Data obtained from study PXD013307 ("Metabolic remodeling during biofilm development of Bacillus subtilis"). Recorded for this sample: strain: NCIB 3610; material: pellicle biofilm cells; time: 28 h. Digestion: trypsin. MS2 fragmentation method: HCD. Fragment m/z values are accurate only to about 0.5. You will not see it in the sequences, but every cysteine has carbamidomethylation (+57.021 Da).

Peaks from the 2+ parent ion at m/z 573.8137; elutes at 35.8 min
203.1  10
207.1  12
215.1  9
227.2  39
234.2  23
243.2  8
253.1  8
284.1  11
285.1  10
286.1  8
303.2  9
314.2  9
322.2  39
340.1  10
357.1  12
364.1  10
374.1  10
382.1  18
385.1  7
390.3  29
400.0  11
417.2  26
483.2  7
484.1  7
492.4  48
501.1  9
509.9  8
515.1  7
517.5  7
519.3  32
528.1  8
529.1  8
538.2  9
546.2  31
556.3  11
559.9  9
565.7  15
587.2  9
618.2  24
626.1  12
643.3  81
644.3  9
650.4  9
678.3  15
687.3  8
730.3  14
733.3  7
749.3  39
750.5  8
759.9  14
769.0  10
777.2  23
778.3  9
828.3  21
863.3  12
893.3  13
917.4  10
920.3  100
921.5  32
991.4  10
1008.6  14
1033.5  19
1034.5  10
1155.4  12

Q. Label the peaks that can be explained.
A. 234.2 = y2 | 390.3 = y4 | 519.3 = y5 | 618.2 = y6 | 749.3 = y7 | 863.3 = y8 | 920.3 = y9 | 1033.5 = y10 | 517.5 = y10^2+ | 227.2 = b2 | 284.1 = b3 | 529.1 = b5 | 921.5 = y9 iso1 | 1034.5 = y10 iso1

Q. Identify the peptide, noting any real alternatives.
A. LLGNMVEGVSK
Posterior probability: 0.99
Also possible: none

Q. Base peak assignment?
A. That's y9 at m/z 920.3, in other words the last 9 residues (GNMVEGVSK), charge 1+.